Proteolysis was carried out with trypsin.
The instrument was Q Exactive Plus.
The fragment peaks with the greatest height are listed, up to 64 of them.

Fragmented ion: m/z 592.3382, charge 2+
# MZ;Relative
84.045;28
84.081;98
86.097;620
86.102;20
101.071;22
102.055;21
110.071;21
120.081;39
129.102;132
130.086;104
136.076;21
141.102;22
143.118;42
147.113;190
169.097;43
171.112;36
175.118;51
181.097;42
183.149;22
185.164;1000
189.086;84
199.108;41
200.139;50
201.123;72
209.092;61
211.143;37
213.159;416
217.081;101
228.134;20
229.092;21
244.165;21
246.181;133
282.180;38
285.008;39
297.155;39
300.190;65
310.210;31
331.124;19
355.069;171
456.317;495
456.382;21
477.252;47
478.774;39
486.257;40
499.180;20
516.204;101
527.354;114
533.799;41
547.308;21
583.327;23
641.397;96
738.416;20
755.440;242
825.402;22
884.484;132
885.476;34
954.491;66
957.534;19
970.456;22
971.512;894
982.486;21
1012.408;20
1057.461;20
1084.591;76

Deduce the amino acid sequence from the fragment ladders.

With m/z 592.3382 and charge 2+, the precursor has a neutral mass of 1182.662 Da.

Start at 19.018 (water plus a proton) and follow the y series from the C-terminus:
y1 147.113: +128.095 = K
y2 246.181: +99.068 = V
y4 456.317: +210.136 = a gap that may be L/I + P (this step gives no order)
y5 527.354: +71.037 = A
y6 641.397: +114.043 = N
y7 755.440: +114.043 = N
y8 884.484: +129.044 = E
y9 971.512: +87.028 = S
y10 1084.591: +113.079 = L/I
What remains between the final y ion and the whole peptide (MH+)? 99.08 = V

The b ladder begins at 1.007 (a proton) and is read from the N-terminus:
b2 213.159: +212.152 = a gap that may be L/I + V (this step gives no order)
b3 300.190: +87.031 = S
b? 825.402: +525.212 = an unresolved gap
Step from the last b ion to MH+ less water: 340.26 = an unresolved gap

Between the cleavages of b 825.402 and y 456.317, by the precursor mass: 97.04 = P
Between the cleavages of b 825.402 and y 246.181, by the precursor mass: 113.09 = L/I

Match = VLSENNAPIVK, mass (calc.) = 1182.661 Da. The masses do not tell L from I, so that choice is not read from the ladders.

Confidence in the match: very high, 99%
Explained peaks:
mz,ion
147.113,y1
246.181,y2
456.317,y4
527.354,y5
641.397,y6
755.440,y7
884.484,y8
971.512,y9
486.257,y9++
1084.591,y10
213.159,b2
300.190,b3
825.402,b8
129.102,y1-H2O
130.086,y1-NH3
738.416,y7-NH3
954.491,y9-NH3
477.252,y9-H2O++
533.799,y10-H2O++
282.180,b3-H2O
185.164,a2
583.327,precursor-H2O++
141.102,int AP-CO
169.097,int AP
183.149,int PI-CO
189.086,int SE-CO
201.123,int LS
211.143,int PI
217.081,int SE
229.092,int NN
310.210,int PIV
331.124,int SEN
84.045,immonium E-H2O
84.081,immonium K-NH3
86.097,immonium L/I
102.055,immonium E